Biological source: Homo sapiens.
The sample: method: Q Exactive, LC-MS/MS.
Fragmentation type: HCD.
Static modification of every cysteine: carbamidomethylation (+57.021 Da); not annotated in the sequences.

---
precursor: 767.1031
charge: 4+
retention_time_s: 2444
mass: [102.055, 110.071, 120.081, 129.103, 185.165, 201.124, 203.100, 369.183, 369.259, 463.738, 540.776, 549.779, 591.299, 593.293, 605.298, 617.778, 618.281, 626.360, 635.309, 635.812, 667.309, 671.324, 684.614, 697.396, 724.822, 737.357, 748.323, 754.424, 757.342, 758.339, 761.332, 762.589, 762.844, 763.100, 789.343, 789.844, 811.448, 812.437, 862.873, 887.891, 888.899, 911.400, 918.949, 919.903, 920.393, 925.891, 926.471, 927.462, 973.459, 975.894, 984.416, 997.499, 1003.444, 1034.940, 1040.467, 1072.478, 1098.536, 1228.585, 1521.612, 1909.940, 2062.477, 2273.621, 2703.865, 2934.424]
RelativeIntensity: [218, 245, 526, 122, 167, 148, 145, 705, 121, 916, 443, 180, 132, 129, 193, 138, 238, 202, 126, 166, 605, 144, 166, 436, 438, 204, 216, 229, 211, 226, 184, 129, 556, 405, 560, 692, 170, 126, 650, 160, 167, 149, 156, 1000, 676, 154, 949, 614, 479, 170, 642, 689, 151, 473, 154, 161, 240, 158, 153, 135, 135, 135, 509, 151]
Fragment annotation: {"737.357": "y6", "369.183": "y6²⁺", "1040.467": "y9", "617.778": "y11²⁺", "667.309": "y12²⁺", "724.822": "y13²⁺", "789.343": "y14²⁺", "862.873": "y15²⁺", "919.903": "y16²⁺", "984.416": "y17²⁺", "1034.940": "y18²⁺", "369.259": "b3", "626.360": "b5", "697.396": "b6", "754.424": "b7", "811.448": "b8", "926.471": "b9", "463.738": "b9²⁺", "997.499": "b10", "1098.536": "b11", "549.779": "b11²⁺", "671.324": "b13²⁺", "129.103": "y1-H2O", "635.309": "y12-CH4SO²⁺", "757.342": "y14-CH4SO²⁺", "911.400": "y16-NH3²⁺", "975.894": "y17-NH3²⁺", "540.776": "b11-H2O²⁺", "605.298": "b12-H2O²⁺", "185.165": "a2", "762.589": "parent-H2O⁴⁺", "762.844": "parent-NH3⁴⁺", "102.055": "immonium E", "110.071": "immonium H", "120.081": "immonium F", "635.812": "y12-CH4SO²⁺ M+1", "763.100": "parent-NH3⁴⁺ M+1", "789.844": "y14²⁺ M+1"}
Possible peptides:
#1 VLREQAGGDATENFEDVGHSTDAREM(+15.99)SK: 0.99
Modifications: oxidation on M26 | Molecular formula: C124H197N39O50S | Precursor error: +1.3 ppm | Bonds covered: 16 of 27 | Precursor neutral mass: 3064.383 Da